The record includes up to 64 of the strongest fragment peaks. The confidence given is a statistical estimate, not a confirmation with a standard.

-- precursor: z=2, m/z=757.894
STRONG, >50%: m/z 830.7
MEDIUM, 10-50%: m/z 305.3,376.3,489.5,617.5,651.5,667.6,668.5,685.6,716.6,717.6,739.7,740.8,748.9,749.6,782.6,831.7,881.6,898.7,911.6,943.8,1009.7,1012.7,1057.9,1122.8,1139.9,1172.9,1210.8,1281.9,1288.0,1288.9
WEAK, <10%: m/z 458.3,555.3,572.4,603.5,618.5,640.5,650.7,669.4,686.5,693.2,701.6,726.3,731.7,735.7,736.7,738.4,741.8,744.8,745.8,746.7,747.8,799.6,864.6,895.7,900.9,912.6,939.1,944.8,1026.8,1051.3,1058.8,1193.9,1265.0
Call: LNDDNINVQLAASK
Confidence: very high, 99%
Explained intensity: 67%; Bonds covered: 12 of 13; Residues whose order the peaks leave open: S13-K14
Annotated peaks: y8 830.7; y6 617.5; y12 1288.0; precursor-H2O++ 748.9; y8 13C 831.7; y9 943.8; y10 1057.9; b6 685.6; b6-NH3 668.5; y7 716.6; y11 1172.9; y5 489.5; b8-NH3 881.6; b8 898.7; y12 13C 1288.9; y3 305.3; b10-NH3 1122.8; y4 376.3; b11 1210.8; b10 1139.9; b12 1281.9; b9-NH3 1009.7; b6-H2O 667.6; b7-NH3 782.6; y9 13C 944.8; b9 1026.8; b6-NH3 13C 669.4; b4 458.3; b5-NH3 555.3; b5 572.4; y13++ 701.6; y10 13C 1058.8; y6 13C 618.5; b7 799.6; b6 13C 686.5

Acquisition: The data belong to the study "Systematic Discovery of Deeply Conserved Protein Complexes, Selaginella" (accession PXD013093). The sample derives from Selaginella moellendorffii. Co-fractionation mass spectrometry of a native protein extract from the spike moss Selaginella moellendorffii to discover conserved protein complexes. One extract from green tissue was separated by size exclusion chromatography and by a triple-column ion exchange series, and each fraction was analysed by LC-MS/MS. Recorded for this sample: run type: fraction series; material: green tissue; extract: native protein extract, size exclusion chromatography; fraction: SEC fraction 23. Proteins were cut into peptides with trypsin. Acquired on Orbitrap Fusion Lumos. Fragments were measured at unit resolution, so match them within 0.5 m/z.